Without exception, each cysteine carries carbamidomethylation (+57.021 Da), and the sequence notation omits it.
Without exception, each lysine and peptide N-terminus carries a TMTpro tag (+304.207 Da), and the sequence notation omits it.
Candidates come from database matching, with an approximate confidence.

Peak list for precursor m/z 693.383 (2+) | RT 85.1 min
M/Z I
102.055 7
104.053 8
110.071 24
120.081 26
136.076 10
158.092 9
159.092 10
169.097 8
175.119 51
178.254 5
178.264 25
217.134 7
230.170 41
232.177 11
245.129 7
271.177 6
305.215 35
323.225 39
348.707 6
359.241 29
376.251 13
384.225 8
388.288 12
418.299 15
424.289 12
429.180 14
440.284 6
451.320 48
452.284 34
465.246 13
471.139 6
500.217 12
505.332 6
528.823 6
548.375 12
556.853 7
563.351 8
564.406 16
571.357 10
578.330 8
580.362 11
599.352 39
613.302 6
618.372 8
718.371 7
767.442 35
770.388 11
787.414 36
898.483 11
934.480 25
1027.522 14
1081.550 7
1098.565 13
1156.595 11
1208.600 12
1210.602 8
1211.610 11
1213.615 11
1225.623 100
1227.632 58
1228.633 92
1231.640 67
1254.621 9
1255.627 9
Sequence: FFPAMEALR (very strong)
Modifications: only the fixed ones
Formula: C59[13C]7H101N13[15N]2O15S
Monoisotopic mass: 1384.7498 Da
Matched intensity: 36%
Stretches of unproven order: P3-A4
Peak identities: 175.12 y(1), 359.24 y(3), 787.41 y(7), 934.48 y(8), 452.28 b(1), 599.35 b(2), 767.44 b(4), 898.48 b(5), 1027.52 b(6), 1098.57 b(7), 158.09 y(1)-NH3, 271.18 y(2)-NH3, 770.39 y(7)-NH3, 424.29 a(1), 571.36 a(2), 429.18 int PAME, 500.22 int PAMEA, 613.30 int PAMEAL, 102.06 imm E, 104.05 imm M, 120.08 imm F, 305.22 whole tag

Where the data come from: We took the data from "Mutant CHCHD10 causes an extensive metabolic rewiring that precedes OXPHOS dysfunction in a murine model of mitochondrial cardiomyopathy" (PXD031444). Origin (species): Mus musculus. The sample: material: heart. Digestion of the proteins employed trypsin. Instrument: Orbitrap Fusion Lumos; fragmentation: HCD.